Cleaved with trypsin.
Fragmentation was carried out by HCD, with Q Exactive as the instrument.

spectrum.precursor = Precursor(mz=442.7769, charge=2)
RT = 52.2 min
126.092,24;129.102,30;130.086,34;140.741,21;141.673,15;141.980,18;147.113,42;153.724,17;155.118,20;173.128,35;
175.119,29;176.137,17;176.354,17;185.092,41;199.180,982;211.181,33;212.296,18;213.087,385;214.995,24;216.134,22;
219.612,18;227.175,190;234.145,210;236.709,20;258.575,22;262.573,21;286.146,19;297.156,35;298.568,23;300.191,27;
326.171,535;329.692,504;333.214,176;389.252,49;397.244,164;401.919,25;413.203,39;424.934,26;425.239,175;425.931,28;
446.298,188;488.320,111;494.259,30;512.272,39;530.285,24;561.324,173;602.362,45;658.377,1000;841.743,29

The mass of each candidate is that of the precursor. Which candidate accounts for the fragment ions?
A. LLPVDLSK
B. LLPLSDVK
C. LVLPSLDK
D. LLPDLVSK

D, LLPDLVSK. The b and y ions that match come to 6 for A, 5 for B, 1 for C and 8 for D.

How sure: 99%
Explained peaks:
ion	m/z
y6	658.38
a2	199.18
int(LPD)	326.17
y6²⁺	329.69
int(PD)	213.09
y2	234.15
b2	227.18
y4	446.30
y3	333.21
int(PDLV)	425.24
y5	561.32
y1	147.11
int(PD-CO)	185.09
int(PDLVS)	512.27
y1-NH3	130.09
y1-H2O	129.10
int(LVS)	300.19
y2-H2O	216.13